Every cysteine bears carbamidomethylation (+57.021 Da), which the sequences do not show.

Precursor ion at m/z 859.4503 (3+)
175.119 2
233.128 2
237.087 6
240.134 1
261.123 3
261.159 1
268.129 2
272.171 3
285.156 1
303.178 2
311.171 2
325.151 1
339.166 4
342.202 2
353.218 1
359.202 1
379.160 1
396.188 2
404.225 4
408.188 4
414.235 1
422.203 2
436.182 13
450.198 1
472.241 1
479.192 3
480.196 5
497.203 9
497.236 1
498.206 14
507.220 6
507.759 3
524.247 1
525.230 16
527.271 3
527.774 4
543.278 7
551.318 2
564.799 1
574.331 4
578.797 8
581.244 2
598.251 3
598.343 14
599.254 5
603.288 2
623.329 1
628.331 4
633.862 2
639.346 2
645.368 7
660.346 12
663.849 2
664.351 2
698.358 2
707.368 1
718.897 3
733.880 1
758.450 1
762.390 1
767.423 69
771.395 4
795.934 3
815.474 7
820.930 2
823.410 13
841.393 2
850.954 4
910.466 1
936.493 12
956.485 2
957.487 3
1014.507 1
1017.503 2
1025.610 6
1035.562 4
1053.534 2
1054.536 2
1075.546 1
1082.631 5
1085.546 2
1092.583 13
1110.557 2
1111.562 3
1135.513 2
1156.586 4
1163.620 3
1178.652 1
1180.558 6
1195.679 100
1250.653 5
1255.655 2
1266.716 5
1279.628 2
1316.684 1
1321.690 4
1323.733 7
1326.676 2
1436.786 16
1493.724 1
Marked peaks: y1 +R (175.119); y2 +P (272.171); y5 +PYQ (660.346); y6 +Y (823.410); y7 +I (936.493); y8 +V (1035.562); y9 +G (1092.583); y10 +A (1163.620); y11 +S (1250.653); y12 +A (1321.690); b11^2+ (472.241); b12 +A (1014.507); b12^2+ (507.759); b13 +A (1085.546); b13^2+ (543.278); b14 +A (1156.586); b14^2+ (578.797); b15 +V (1255.655); b15^2+ (628.331); b16^2+ +A (663.849); b17^2+ +S (707.368); b19^2+ +AG (771.395); b20^2+ +V (820.930); b5-H2O (527.271); b17-H2O^2+ (698.358); b18-H2O^2+ (733.880); b19-H2O^2+ (762.390); internal GVGA (285.156); b16^2+ iso1 (664.351)
Putative IDs: {"YRPAGGGVGAGAAAVASAGVIYPYQPR": 0.99}
PTMs: none
Formula: C116H178N34O33
Monoisotopic mass: 2575.3296 Da
Precursor mass error: -0.2 ppm
Organism: Homo sapiens
Measured neutral mass: 2575.329 Da
Specificity: one end was not made by the enzyme
Order not fixed by the main ion series: Y1-G11, P23-Q25

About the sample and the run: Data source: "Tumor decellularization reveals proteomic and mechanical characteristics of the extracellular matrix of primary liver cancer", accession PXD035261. The sample was obtained from Homo sapiens. Digest: trypsin. Acquired on Orbitrap Fusion Lumos with HCD.